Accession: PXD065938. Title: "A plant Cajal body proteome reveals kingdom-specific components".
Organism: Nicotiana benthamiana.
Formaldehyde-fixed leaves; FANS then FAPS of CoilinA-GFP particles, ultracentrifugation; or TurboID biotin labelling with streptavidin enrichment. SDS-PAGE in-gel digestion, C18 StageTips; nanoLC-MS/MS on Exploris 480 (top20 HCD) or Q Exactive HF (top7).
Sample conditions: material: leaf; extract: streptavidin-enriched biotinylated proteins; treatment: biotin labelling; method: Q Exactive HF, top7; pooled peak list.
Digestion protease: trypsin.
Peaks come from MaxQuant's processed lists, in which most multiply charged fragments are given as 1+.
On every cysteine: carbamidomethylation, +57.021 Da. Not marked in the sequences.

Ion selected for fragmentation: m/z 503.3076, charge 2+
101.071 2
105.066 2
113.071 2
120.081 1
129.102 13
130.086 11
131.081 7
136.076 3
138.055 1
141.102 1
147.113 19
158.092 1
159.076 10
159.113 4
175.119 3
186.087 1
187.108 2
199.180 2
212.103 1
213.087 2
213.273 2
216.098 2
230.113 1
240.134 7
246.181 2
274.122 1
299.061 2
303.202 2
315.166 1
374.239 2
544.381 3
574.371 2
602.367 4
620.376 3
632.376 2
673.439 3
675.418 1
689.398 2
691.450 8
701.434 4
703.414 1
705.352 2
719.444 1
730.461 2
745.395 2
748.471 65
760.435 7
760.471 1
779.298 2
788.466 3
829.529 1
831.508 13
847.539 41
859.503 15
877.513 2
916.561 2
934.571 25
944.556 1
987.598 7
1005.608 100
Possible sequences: {"ASVGFK(+42.05)AGVK": "probable"}
Calculated monoisotopic mass: 1004.6019 Da | Precursor mass error: -1.2 ppm | Backbone bonds with an ion: 9 of 9 | Residues whose order the peaks leave open: none
Fragment annotation: immonium F 120.081, y1-18 129.102, y1-17 130.086, a2 131.081, y1 147.113, b2 159.076, internal-SV-28 159.113, internal-SV 187.108, b3-18 240.134, y2 246.181, y3 303.202, b4 315.166, y4 374.239, y5 544.381, b6 632.376, a7 675.418, y6 691.450, b7 703.414, y7 748.471, b8 760.435, a9 831.508, y8 847.539, b9 859.503, y9-18 916.561, y9 934.571, p 1005.608